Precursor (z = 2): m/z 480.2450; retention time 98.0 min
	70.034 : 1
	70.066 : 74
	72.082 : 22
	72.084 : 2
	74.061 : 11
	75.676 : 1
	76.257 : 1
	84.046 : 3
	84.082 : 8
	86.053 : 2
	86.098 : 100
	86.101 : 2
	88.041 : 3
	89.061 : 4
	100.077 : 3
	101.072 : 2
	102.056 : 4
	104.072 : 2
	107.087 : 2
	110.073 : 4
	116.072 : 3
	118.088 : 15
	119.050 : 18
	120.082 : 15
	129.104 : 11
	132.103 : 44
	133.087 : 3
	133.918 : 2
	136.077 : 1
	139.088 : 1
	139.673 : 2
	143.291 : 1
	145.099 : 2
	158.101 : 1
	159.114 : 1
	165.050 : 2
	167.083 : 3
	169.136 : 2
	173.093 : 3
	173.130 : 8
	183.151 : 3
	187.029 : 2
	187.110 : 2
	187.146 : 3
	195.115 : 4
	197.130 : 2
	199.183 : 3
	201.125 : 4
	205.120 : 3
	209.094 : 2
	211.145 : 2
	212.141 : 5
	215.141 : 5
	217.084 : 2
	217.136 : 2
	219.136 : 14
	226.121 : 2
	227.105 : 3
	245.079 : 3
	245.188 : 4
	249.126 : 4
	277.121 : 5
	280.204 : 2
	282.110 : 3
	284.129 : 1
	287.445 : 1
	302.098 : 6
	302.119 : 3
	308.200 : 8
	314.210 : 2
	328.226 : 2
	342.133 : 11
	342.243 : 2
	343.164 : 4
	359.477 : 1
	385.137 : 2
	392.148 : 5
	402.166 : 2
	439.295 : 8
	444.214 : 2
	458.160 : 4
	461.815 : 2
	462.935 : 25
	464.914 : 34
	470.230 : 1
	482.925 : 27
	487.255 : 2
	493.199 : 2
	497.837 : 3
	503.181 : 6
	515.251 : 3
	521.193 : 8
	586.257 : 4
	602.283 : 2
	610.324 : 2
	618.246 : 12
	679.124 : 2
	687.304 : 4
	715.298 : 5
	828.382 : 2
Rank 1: FEDEPPLL, 95%
PTMs: none
Calculated monoisotopic mass: 958.4648 Da
Matched intensity: 51%
Bond coverage: 6 of 7
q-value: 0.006
From protein: Protein YIPF5 (YIPF5, Q969M3)
Protein positions: 86-93
Measured neutral mass: 958.475 Da
Stretches of unproven order: F1-E2
Annotated peaks:
imm(L/I)	86.10
imm(P)	70.07
y1	132.10
imm(F)	120.08
b5	618.25
internal DEP	342.13
b4	521.19
internal PPL	308.20
y4	439.30
b4-H2O	503.18
b3	392.15
b2	277.12
b6	715.30
a2	249.13
imm(E)	102.06
internal PP	195.12
y2	245.19
a6	687.30
internal EP	227.11
internal ED	245.08
imm(E-H2O)	84.05
internal PL-CO	183.15
imm(D)	88.04
internal PL	211.15
y3	342.24
a4	493.20
internal ED-CO	217.08
internal EP-H2O	209.09
b7	828.38

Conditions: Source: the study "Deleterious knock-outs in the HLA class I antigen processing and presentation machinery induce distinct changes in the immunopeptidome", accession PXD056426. Species sampled: Homo sapiens. These are peptides measured without any protease digest. MS instrument: Q Exactive HF | fragmentation: HCD.